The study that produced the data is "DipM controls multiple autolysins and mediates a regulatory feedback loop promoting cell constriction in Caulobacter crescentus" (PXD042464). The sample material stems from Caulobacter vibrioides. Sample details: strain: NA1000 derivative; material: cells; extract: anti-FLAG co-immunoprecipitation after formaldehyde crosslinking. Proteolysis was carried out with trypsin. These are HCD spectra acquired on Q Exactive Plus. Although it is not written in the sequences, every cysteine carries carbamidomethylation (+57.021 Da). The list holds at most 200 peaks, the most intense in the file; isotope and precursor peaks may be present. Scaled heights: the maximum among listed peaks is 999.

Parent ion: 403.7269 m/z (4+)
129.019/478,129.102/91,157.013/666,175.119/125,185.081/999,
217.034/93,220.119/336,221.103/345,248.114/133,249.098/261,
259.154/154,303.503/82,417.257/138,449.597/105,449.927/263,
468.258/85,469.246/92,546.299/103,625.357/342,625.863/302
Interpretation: QHPTVRPHLEGGKR
Confidence: high, 90%
Elemental formula: C69H114N26O19; Precursor mass error: +1.9 ppm; Matched intensity: 29%; Bonds covered: 5 of 13; From protein: Electron transfer flavoprotein-ubiquinone oxidoreductase (fzeA, A0A0H3C7Z9); Neutral mass: 1610.878 Da; Stretches of unproven order: Q1-H2, T4-L9, G11-K13
Peak assignments:
y11^2+: 625.36
y11^2+ isotope: 625.86
b2-NH3: 249.10
y4: 417.26
b2-H2O: 248.11
y1: 175.12
y12^3+: 449.60
y5: 546.30